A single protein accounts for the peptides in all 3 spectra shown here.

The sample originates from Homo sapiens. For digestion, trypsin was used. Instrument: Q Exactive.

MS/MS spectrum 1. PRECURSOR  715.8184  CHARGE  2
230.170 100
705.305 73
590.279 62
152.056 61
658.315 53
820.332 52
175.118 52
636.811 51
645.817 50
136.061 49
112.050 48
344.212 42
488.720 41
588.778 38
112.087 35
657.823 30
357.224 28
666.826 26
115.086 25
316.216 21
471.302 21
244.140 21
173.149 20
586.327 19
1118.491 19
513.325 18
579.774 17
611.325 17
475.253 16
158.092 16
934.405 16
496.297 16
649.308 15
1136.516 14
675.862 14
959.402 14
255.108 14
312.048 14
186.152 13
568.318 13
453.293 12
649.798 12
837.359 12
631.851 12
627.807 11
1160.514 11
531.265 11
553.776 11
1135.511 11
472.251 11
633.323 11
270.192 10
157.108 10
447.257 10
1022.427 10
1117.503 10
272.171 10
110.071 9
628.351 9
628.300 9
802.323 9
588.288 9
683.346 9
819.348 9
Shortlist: {"(tmt)-NMDDDRLS(ph)R": "99%"}
Interpreted peaks: whole tag (230.170), b4 (705.305), b3 (590.279), b5 (820.332), y1 (175.118), b1 (344.212), b6(2+) (488.720), imm R-NH3 (112.087), y3-H3PO4 (357.224), parent-H3PO4(2+) (666.826), a1 (316.216), y2-H3PO4 (244.140), y4-H3PO4 (513.325), b8-H3PO4(2+) (579.774), b2 (475.253), y1-NH3 (158.092), b6-NH3 (959.402), y1-H2O (157.108), a2 (447.257), y5-H3PO4 (628.351), b5-H2O (802.323)

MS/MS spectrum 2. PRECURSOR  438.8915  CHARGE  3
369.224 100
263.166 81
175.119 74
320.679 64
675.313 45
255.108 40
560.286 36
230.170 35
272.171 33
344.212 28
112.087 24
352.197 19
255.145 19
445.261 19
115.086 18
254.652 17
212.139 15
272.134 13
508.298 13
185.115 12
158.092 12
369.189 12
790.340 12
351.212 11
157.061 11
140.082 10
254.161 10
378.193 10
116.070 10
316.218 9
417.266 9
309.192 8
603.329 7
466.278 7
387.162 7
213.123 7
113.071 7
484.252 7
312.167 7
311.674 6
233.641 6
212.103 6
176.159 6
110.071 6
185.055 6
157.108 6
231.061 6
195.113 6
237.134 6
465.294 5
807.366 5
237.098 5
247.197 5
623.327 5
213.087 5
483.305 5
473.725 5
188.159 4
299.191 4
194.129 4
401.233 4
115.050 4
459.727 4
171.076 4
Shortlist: {"(tmt)-NTDDDRPPR": "99%"}
Interpreted peaks: y3 (369.224), y4(2+) (263.166), y1 (175.119), y5(2+) (320.679), b4 (675.313), b3 (560.286), whole tag (230.170), y2 (272.171), b1 (344.212), imm R-NH3 (112.087), y3-NH3 (352.197), y2-NH3 (255.145), b2 (445.261), y4-NH3(2+) (254.652), int(DR) (272.134), y4-NH3 (508.298), y3(2+) (185.115), y1-NH3 (158.092), y6-H2O(2+) (369.189), b5 (790.340), y3-H2O (351.212), y2-H2O (254.161), y6(2+) (378.193), a1 (316.218), a2 (417.266), int(DDR) (387.162), y5-NH3(2+) (312.167), y5-H2O(2+) (311.674), y1-H2O (157.108), int(DD) (231.061), int(PP) (195.113), y5-NH3 (623.327), b6(2+) (473.725)

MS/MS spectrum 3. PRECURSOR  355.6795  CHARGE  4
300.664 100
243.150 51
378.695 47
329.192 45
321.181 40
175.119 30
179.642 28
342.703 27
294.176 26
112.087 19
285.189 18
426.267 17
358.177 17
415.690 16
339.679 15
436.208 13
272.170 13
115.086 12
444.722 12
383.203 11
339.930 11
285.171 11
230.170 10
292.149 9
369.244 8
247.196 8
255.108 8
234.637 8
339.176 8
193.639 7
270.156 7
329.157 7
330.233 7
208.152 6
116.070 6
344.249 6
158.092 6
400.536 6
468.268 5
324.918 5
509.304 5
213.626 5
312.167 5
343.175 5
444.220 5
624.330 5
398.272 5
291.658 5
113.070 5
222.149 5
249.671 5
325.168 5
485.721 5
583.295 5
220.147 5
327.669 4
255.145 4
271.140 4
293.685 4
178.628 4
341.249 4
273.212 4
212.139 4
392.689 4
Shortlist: {"(tmt)-RGM(ox)DDDRGPR": "99%"}
Interpreted peaks: y5(2+) (300.664), y4(2+) (243.150), y3 (329.192), y1 (175.119), imm R-NH3 (112.087), b2-NH3 (426.267), y6(2+) (358.177), y7(2+) (415.690), parent-CH4SO(4+) (339.679), y2 (272.170), parent-CH4SO(4+) isotope (339.930), whole tag (230.170), y5-NH3(2+) (292.149), y4-NH3(2+) (234.637), b1(2+) (193.639), int(DRG) (329.157), y1-NH3 (158.092), y4-NH3 (468.268), y3-NH3 (312.167), y5-H2O(2+) (291.658), b2(2+) (222.149), y5-NH3 (583.295), y2-NH3 (255.145)

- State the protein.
  Eukaryotic translation initiation factor 3 subunit A (EIF3A, Q14152).

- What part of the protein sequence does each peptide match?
  RGMDDDRGPR (960-969), NTDDDRPPR (991-999), NMDDDRLSR (1142-1150).

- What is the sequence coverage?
  Sequence coverage is 2% (28 of 1382 residues).